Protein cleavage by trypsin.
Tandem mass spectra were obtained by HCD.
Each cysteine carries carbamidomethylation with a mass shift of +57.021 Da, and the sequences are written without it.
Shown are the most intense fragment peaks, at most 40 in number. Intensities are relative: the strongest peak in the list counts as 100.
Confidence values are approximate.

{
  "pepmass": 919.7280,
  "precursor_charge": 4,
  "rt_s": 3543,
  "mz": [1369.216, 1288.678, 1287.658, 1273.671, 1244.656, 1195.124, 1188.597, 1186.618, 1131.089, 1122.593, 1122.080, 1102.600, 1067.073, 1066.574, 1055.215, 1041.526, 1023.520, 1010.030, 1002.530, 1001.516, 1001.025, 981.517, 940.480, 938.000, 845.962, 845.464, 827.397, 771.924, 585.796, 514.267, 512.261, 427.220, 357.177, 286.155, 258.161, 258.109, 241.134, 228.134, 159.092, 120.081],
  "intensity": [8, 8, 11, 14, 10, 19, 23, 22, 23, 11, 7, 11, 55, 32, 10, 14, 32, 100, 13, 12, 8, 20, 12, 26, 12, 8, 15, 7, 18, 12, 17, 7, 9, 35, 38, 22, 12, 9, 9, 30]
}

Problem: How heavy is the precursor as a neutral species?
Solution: The neutral mass is 3674.883 Da, from (m/z − 1.00728) × 4.

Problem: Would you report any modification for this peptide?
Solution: No reportable modification.

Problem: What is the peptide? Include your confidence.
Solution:
  WVIDPSELTFVQEIGSGQFGLVHLGYWLNKDK (prob. 99%)

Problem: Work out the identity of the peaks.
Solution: imm F 120.081; imm W 159.092; VQ internal 228.134; QE internal 258.109; a2 258.161; b2 286.155; VQE internal 357.177; PSEL internal 427.220; y8++ 512.261; b4 514.267; y13++ 771.924; b7 827.397; y14++ 845.464; y14++ iso1 845.962; y16++ 938.000; b8 940.480; y17++ 981.517; y18-H2O++ 1001.025; y18-NH3++ 1001.516; y18++ 1010.030; y8 1023.520; b9 1041.526; y19++ 1066.574; y19++ iso1 1067.073; y20-H2O++ 1122.080; y20++ 1131.089; y21-NH3++ 1186.618; b10 1188.597; y21++ 1195.124; y22++ 1244.656; y10 1273.671; b11 1287.658

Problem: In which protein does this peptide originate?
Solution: Tyrosine-protein kinase ITK/TSK (ITK, Q08881), residues 356 to 387.

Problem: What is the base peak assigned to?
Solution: The peak at m/z 1010.030 belongs to y18++, i.e. the last 18 residues (GSGQFGLVHLGYWLNKDK), charge 2+.